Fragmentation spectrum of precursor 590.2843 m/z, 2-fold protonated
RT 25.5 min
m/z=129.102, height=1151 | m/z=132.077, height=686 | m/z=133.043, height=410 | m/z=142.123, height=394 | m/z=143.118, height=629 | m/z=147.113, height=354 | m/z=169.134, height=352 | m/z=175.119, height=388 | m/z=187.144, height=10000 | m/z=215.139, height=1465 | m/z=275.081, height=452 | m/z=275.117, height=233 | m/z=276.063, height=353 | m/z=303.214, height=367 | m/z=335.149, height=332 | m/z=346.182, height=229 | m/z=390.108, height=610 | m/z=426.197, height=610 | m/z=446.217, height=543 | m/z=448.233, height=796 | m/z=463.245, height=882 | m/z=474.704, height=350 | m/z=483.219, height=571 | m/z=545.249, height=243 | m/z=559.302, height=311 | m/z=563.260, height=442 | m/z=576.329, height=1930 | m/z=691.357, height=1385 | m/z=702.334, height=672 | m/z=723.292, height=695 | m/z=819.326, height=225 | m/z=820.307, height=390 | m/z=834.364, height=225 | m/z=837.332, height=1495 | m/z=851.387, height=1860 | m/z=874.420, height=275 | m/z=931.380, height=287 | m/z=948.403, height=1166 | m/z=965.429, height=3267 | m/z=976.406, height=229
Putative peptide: TLNC[Carbamidomethyl]DIC[Carbamidomethyl]RK (confident)
PTMs: carbamidomethylation on C4 and carbamidomethylation on C7; Monoisotopic mass: 1178.5536 Da; Share of listed intensity explained: 77%; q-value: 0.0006; From protein: Uncharacterized protein (TDE_1483, Q73MM5); Protein's organism: Treponema denticola; Neutral mass: 1178.554 Da; Order taken from the database: T1-L2
Fragment assignments: 187.14: a2, 965.43: y7, 576.33: y4, 851.39: y6, 215.14: b2, 691.36: y5, 948.40: y7-NH3, 129.10: y1-H2O, 463.25: y3, 390.11: int. NC[Carbamidomethyl]D, 426.20: y6^2+, 483.22: y7^2+, 446.22: y3-NH3, 275.08: int. NC[Carbamidomethyl], 133.04: imm C(cam), 303.21: y2, 147.11: y1, 276.06: int. C[Carbamidomethyl]D, 474.70: y7-NH3^2+, 559.30: y4-NH3, 545.25: int. DIC[Carbamidomethyl]R, 346.18: y5^2+, 834.36: y6-NH3

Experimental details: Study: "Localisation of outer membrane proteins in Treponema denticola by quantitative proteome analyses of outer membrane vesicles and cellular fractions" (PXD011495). Species of origin: Treponema denticola ATCC 35405. The digest was prepared with trypsin. Data were collected on Q Exactive.